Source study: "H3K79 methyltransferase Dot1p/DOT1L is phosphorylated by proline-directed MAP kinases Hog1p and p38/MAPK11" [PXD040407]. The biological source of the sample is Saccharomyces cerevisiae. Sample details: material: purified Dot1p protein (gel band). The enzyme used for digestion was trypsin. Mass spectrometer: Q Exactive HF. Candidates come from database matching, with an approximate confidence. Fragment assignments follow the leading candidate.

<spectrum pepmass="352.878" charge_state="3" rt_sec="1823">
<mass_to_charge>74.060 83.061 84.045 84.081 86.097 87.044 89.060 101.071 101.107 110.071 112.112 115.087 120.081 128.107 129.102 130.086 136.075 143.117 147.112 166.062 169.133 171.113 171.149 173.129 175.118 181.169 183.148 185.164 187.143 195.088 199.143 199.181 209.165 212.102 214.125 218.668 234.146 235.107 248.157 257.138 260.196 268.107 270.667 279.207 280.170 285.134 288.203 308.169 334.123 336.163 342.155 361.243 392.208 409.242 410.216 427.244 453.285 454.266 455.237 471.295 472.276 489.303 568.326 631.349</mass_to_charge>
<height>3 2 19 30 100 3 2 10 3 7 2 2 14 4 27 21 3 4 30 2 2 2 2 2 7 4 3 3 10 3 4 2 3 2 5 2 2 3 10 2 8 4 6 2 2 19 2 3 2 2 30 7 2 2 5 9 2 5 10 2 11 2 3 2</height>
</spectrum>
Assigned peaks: 147.112 y1, 74.060 y1++, 260.196 y2, 361.243 y3, 489.303 y4, 285.134 b2, 342.155 b3, 455.237 b4, 568.326 b5, 129.102 y1-H2O, 130.086 y1-NH3, 471.295 y4-H2O, 472.276 y4-NH3, 257.138 a2, 427.244 a4, 143.117 internal GL-CO, 171.113 internal GL, 195.088 internal HG, 308.169 internal HGL, 84.045 Imm-Q-NH3, 84.081 Imm-K-NH3, 86.097 Imm-L/I, 101.071 Imm-Q, 101.107 Imm-K, 110.071 Imm-H, 120.081 Imm-F
Likeliest peptide: FHGLLQTLK
Probability correct: 99%
Runners-up: none found
Bonds covered: 7 of 8
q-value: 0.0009
Organism: Saccharomyces cerevisiae
Neutral mass: 1055.612 Da